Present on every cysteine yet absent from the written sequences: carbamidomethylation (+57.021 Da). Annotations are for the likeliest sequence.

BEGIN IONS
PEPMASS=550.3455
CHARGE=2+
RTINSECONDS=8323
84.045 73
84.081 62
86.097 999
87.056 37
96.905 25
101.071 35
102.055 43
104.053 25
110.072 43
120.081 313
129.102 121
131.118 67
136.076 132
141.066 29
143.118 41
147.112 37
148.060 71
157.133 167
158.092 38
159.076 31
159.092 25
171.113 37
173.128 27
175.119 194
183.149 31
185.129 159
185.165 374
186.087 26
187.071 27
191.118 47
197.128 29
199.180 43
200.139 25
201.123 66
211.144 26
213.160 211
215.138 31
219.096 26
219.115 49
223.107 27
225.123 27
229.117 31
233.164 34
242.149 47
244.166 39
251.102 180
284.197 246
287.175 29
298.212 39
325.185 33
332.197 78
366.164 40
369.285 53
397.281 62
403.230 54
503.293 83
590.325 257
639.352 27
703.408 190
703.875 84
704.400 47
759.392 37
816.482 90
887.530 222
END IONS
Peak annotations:
y1 +R: 175.119
y5: 503.293
y6 +S: 590.325
y7 +I: 703.408
y9 +AL: 887.530
b2 +IV: 213.160
b3 +A: 284.197
b4 +L: 397.281
y1-NH3: 158.092
a2: 185.165
a4: 369.285
internal AS-H2O: 141.066
internal VA-CO: 143.118
internal AL-CO: 157.133
internal AS: 159.076
internal VA: 171.113
internal IS-CO: 173.128
internal AL: 185.129
internal IS: 201.123
internal GIA: 242.149
internal ALI: 298.212
imm. L/I: 86.097
Matches:
#1 IVALISGIASR: 0.99
Mods: none
Precursor mass error: +0.3 ppm
Explained intensity: 61%
Bonds covered: 6 of 10
Neutral mass: 1098.676 Da

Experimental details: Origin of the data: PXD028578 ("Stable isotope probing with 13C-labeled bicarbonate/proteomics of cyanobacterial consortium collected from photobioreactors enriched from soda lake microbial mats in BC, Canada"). Species of origin: Phormidium sp. OSCR. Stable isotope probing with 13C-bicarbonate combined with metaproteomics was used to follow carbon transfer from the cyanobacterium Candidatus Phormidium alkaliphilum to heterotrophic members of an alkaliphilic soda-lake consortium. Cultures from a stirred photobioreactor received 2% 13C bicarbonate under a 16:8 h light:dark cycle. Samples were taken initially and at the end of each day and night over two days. Recorded for this sample: material: cell pellet; treatment: 13C-bicarbonate (2% 13C); setting: stirred photobioreactor, 16:8 h light:dark. The peptides result from digestion with trypsin. MS2 spectra: HCD, acquired on Q Exactive.